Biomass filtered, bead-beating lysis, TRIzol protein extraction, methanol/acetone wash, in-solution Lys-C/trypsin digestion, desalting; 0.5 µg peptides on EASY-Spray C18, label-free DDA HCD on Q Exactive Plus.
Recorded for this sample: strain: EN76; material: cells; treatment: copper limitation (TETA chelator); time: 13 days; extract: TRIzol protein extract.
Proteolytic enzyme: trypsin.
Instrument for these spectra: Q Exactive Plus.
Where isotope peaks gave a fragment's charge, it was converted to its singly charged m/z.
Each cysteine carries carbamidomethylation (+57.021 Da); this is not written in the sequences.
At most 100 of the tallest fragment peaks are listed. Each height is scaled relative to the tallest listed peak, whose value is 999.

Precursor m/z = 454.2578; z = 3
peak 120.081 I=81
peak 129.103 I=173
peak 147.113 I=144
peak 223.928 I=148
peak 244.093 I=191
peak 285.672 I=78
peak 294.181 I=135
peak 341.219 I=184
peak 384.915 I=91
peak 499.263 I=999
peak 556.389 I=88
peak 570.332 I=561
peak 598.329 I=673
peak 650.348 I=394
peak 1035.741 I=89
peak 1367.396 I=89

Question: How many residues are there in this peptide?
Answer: Number of residues: 11.

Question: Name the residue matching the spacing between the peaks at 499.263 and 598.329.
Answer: Peak-to-peak difference 99.066; matches valine (V), residue mass 99.068.

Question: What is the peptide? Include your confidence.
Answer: LRDNVLNELFK (confidence 0.99)

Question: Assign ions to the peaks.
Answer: {"120.081": "immonium F", "129.103": "y1-H2O", "147.113": "y1", "244.093": "int(NE)", "294.181": "y2", "499.263": "b4", "570.332": "a5", "598.329": "b5", "650.348": "y5"}

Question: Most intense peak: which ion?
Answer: At m/z 499.263: b4, corresponding to the first 4 residues (LRDN), charge 1+.

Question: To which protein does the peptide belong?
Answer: Putative transcriptional regulator, AsnC family (NVIE_024360, A0A060HT92), residues 78 to 88.